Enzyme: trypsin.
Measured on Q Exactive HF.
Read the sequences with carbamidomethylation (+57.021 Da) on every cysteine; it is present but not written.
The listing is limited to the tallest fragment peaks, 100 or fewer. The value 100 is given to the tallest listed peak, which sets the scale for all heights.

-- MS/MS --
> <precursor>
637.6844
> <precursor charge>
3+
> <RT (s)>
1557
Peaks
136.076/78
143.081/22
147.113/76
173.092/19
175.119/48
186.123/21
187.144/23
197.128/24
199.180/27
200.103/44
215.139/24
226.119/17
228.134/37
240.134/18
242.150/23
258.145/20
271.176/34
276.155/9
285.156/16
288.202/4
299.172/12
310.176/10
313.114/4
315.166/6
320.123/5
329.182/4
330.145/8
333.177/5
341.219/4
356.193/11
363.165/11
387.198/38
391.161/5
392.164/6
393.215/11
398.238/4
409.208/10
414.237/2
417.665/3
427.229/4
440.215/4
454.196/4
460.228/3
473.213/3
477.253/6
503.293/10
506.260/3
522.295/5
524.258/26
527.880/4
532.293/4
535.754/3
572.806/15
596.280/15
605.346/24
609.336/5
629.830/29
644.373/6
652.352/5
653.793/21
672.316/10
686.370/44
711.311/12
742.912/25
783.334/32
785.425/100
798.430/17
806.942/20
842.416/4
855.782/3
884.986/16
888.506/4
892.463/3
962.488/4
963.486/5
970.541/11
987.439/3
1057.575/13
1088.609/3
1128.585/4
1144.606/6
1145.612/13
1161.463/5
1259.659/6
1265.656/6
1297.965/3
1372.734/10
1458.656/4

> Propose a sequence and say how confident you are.
AAGVQILNSSGKPGQGASIR 0.99

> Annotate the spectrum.
143.081 = b2+ | 175.119 = y1+ | 200.103 = b3+ | 228.134 = internal AGV | 271.176 = y2-NH3+ | 285.156 = internal GVQ | 288.202 = y2+ | 299.172 = b4+ | 315.166 = internal LNS | 329.182 = internal GASI | 341.219 = internal VQI | 356.193 = internal AGVQ | 393.215 = y8++ | 398.238 = internal GVQI | 427.229 = b5+ | 503.293 = y5+ | 572.806 = y12++ | 629.830 = y13++ | 686.370 = y14++ | 742.912 = y15++ | 785.425 = y8+ | 798.430 = y16-NH3++ | 806.942 = y16++ | 884.986 = y18++ | 970.541 = y10+ | 1057.575 = y11+ | 1144.606 = y12+

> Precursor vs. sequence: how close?
Error in ppm: -1.0 (calculated m/z 637.6851).